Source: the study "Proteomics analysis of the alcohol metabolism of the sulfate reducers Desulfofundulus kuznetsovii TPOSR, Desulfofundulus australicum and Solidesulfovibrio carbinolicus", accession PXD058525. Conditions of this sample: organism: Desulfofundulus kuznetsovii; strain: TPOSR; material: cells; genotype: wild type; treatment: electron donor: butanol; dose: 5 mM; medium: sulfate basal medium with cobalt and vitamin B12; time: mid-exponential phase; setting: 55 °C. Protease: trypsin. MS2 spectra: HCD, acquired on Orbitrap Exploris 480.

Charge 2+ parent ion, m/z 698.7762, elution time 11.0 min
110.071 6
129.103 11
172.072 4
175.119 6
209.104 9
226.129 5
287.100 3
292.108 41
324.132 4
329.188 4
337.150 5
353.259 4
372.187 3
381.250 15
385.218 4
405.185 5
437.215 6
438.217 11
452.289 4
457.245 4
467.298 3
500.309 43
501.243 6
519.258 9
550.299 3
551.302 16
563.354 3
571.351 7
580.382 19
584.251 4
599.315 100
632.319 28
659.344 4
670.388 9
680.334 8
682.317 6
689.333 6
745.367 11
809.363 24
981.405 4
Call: NGDEGDPGAFM[Oxidation]DR
Confidence in the match: 75%
Could also be: none close
Observed mass: 1395.538 Da
Matched peaks:
110.071 6 n/a
129.103 11 n/a
172.072 4 b2
175.119 6 y1
209.104 9 n/a
226.129 5 n/a
287.100 3 b3
292.108 41 n/a
324.132 4 n/a
329.188 4 n/a
337.150 5 n/a
353.259 4 n/a
372.187 3 n/a
381.250 15 n/a
385.218 4 n/a
405.185 5 y7^2+
437.215 6 n/a
438.217 11 n/a
452.289 4 n/a
457.245 4 n/a
467.298 3 n/a
500.309 43 n/a
501.243 6 n/a
519.258 9 n/a
550.299 3 n/a
551.302 16 n/a
563.354 3 n/a
571.351 7 n/a
580.382 19 n/a
584.251 4 y4
599.315 100 n/a
632.319 28 n/a
659.344 4 n/a
670.388 9 n/a
680.334 8 n/a
682.317 6 n/a
689.333 6 n/a
745.367 11 y7-CH4SO
809.363 24 y7
981.405 4 y9